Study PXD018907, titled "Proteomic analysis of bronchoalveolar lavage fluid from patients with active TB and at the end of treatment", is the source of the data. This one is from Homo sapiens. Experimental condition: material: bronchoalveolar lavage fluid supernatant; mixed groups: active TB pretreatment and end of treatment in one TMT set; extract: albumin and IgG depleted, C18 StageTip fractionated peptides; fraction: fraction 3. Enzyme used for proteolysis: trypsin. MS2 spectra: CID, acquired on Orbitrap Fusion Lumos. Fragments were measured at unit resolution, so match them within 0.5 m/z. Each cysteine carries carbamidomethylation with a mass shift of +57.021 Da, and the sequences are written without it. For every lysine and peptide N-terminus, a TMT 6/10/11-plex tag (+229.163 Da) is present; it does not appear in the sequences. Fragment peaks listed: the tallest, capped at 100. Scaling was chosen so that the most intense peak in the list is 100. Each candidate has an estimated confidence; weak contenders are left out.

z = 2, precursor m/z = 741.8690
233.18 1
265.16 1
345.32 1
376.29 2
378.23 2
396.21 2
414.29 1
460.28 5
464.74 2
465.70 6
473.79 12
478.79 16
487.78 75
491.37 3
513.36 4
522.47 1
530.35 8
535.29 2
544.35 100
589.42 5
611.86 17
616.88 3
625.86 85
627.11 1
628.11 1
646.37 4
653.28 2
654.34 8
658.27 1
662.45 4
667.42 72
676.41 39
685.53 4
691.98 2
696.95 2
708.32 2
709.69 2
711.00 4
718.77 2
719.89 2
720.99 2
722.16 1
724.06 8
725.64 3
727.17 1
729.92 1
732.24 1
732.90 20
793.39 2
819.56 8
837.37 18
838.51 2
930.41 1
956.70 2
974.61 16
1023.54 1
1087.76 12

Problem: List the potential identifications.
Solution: {"DDEFTHLYTL": "99%"}

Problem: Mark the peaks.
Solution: y3-H2O 378.23, b2 460.28, b6-H2O²⁺ 478.79, b6²⁺ 487.78, y4-H2O 491.37, b7²⁺ 544.35, b3 589.42, b8²⁺ 625.86, y5 646.37, b9-H2O²⁺ 667.42, b9²⁺ 676.41, prec-H2O²⁺ 732.90, b5-H2O 819.56, b5 837.37, b5 iso1 838.51, b6-H2O 956.70, b6 974.61, b7 1087.76

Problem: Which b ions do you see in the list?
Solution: b2, b3, b5, b6, b7, b8 and b9.

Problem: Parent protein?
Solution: Calreticulin (CALR, P27797), residues 165 to 174.

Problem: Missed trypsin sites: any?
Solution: None.

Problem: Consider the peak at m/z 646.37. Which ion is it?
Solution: The ion y5 gives the peak at m/z 646.37; it corresponds to the last 5 residues (HLYTL), charge 1+.